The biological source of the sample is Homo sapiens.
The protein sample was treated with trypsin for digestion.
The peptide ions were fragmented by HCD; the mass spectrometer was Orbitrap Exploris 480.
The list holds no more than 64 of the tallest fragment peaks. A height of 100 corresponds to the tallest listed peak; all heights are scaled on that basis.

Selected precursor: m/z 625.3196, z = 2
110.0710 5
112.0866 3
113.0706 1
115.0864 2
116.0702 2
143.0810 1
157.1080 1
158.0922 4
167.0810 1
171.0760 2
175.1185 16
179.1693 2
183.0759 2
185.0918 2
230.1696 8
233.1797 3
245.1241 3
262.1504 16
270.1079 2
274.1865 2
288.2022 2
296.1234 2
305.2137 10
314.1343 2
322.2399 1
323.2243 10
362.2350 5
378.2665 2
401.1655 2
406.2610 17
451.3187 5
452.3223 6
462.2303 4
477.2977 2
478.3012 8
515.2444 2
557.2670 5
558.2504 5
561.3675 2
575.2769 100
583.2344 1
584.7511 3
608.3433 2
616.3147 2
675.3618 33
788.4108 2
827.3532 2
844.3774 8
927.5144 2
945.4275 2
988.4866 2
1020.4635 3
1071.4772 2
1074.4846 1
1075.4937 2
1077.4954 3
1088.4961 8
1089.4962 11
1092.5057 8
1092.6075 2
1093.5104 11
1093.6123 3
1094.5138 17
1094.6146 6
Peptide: [+304.2071]-TPGDPSESR
How sure: 90%
Alternative assignments: nothing close
Molecular formula: C45[13C]7H85N13[15N]2O20 | Calculated monoisotopic mass: 1248.6271 Da | Share of listed intensity explained: 60% | Backbone bonds with an ion: 4 of 8 | Protein match: Ribonucleases P/MRP protein subunit POP1 (POP1, Q99575) | Location: 317-325 | Neutral mass: 1248.625 Da
Explained peaks:
175.1185  y1
262.1504  y2
575.2769  y5
844.3774  y8
406.2610  b1
675.3618  b4
988.4866  b7
157.1080  y1-H2O
158.0922  y1-NH3
245.1241  y2-NH3
557.2670  y5-H2O
558.2504  y5-NH3
827.3532  y8-NH3
378.2665  a1
616.3147  precursor-H2O(2+)
167.0810  internal PS-H2O
185.0918  internal PS
270.1079  internal PGD
296.1234  internal PSE-H2O
314.1343  internal PSE
401.1655  internal PSES
583.2344  internal PGDPSE
112.0866  Imm-R-NH3
305.2137  whole tag